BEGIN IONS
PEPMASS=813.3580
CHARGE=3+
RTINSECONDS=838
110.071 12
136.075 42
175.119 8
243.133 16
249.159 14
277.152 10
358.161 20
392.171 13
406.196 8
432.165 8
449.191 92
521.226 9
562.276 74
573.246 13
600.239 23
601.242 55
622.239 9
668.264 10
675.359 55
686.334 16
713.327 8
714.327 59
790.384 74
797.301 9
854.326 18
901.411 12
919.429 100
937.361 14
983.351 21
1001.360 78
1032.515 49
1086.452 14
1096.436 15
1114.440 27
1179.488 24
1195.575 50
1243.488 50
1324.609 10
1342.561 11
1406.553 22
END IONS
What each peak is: 110.071 -> imm(H); 136.075 -> imm(Y); 175.119 -> y1; 243.133 -> internal-LE; 249.159 -> internal-YL-CO; 277.152 -> internal-YL; 358.161 -> internal-LED; 392.171 -> y3; 406.196 -> internal-LEY; 432.165 -> y4-NH3; 449.191 -> y4; 521.226 -> internal-YLED; 562.276 -> y5; 622.239 -> b11++; 668.264 -> b6; 675.359 -> y6; 790.384 -> y7; 797.301 -> b7; 854.326 -> b8; 901.411 -> y8-H2O; 919.429 -> y8; 937.361 -> b9-CH4SO; 983.351 -> b9-H2O; 1001.360 -> b9; 1032.515 -> y9; 1086.452 -> a10; 1096.436 -> b10-H2O; 1114.440 -> b10; 1179.488 -> b11-CH4SO; 1195.575 -> y10; 1243.488 -> b11; 1324.609 -> y11; 1406.553 -> b12
Match: GQTEHDEGM(ox)LEYLEDIIGC(cam)GR (prob. 99%)
Mods: oxidation on M9 and carbamidomethylation on C19
Molecular formula: C100H156N28O39S2
Monoisotopic mass: 2437.0526 Da
Bonds covered: 14 of 20
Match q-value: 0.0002
Observed mass: 2437.052 Da

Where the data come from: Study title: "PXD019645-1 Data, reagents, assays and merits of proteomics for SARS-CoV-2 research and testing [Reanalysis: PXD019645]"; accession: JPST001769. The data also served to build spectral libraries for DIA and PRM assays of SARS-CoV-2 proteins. Proteolysis was carried out with trypsin. The mass spectrometer was Orbitrap Fusion Lumos.